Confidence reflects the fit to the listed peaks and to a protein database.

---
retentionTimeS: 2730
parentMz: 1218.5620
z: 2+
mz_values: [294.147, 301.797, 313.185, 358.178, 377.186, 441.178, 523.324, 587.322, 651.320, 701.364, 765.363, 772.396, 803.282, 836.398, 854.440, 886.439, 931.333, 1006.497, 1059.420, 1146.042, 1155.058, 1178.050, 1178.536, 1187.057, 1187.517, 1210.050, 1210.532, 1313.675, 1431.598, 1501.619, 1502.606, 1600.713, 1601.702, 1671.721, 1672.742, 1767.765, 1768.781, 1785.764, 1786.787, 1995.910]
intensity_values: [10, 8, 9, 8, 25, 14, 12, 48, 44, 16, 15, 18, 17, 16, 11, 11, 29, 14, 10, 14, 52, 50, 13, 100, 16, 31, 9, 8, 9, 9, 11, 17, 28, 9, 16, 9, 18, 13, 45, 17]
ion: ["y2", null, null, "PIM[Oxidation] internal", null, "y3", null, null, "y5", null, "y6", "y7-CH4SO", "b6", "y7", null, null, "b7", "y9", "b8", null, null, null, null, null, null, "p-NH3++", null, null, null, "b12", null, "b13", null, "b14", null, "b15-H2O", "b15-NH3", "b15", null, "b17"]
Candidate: EEYEDHQKELEAVANPIM[Oxidation]M[Oxidation]K
Confidence: very high
Precursor error: +4.5 ppm | Share of listed intensity explained: 38% | Backbone bonds with an ion: 10 of 19 | Species: Sordaria macrospora

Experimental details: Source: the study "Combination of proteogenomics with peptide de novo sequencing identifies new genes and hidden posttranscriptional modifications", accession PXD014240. Organism: Sordaria macrospora. The sample: strain: R19027 (wild type); genotype: wild type; genome: PRJNA391581; material: mycelium; time: 7 days; medium: BMM liquid medium; method: trypsin digestion, pH 8. Proteolytic enzyme: trypsin.